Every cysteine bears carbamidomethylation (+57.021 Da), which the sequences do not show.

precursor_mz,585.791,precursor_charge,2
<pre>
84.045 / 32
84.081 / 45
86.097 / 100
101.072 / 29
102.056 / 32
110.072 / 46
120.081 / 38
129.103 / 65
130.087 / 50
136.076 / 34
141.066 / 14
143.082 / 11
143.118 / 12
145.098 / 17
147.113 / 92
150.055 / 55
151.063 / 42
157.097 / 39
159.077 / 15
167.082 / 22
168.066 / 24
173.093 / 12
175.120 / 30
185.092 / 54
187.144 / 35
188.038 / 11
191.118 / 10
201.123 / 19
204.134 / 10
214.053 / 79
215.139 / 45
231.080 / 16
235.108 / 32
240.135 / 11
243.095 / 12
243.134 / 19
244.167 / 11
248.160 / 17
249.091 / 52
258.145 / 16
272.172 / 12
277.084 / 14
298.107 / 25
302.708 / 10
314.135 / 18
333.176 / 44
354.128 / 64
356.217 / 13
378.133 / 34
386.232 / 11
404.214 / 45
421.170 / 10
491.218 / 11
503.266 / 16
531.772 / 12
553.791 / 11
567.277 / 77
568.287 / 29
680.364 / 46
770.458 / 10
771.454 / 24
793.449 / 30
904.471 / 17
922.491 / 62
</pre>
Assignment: TM[Oxidation]ELIYAGEK
Conf.: 0.99
PTMs: oxidation on M2
Molecular formula: C51H83N11O18S
Explained intensity: 52%
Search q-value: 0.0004
Protein: Vitellogenin-6 (vit-6, P18948)
Taxon: Caenorhabditis elegans
Neutral mass: 1169.567 Da
Peak annotations: 86.097 (L/I immonium), 147.113 (y1), 567.277 (y5), 129.103 (y1-H2O), 922.491 (y8), 185.092 (b2-CH4SO), 249.091 (b2), 130.087 (y1-NH3), 680.364 (y6), 84.081 (K-NH3 immonium), 404.214 (y4), 333.176 (y3), 378.133 (b3), 136.076 (Y immonium), 102.056 (E immonium), 84.045 (E-H2O immonium), 793.449 (y7), 314.135 (b3-CH4SO), 904.471 (y8-H2O), 231.080 (b2-H2O), 258.145 (y2-H2O), 356.217 (internal-ELI), 553.791 (prec-CH4SO^2), 491.218 (b4), 421.170 (internal-YAGE)

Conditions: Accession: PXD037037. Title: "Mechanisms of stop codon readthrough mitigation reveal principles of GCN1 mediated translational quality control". The study's record names Caenorhabditis elegans and Homo sapiens. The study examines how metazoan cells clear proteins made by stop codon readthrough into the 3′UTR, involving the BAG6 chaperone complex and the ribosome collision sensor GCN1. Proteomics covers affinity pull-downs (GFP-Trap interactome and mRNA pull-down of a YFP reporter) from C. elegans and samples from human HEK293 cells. Digestion was done with trypsin. Fragmentation was carried out by HCD, with Q Exactive HF as the instrument.